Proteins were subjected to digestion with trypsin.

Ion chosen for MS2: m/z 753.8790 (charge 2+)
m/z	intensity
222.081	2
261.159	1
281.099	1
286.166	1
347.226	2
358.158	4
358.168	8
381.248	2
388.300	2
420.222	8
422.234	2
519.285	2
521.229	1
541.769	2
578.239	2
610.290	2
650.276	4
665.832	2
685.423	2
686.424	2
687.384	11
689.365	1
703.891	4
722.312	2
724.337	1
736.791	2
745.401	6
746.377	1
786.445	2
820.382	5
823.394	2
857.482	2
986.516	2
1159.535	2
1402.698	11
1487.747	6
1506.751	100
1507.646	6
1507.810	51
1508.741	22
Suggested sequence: NKDYEAVPAVLC[Carbamidomethyl]K, probability 0.99
Modified residues: carbamidomethylation on C12; Theoretical neutral mass: 1505.7548 Da; Matched intensity: 50%; Bond coverage: 7 of 12; Order taken from the database: N1-D3, P8-A9, L11-K13
Fragment assignments: y3 at 420.22; y4 at 519.29; y6 at 687.38; y7 at 786.45; y8 at 857.48; y9 at 986.52; b3 at 358.17; b4 at 521.23; b5 at 650.28; b7 at 820.38; precursor at 1506.75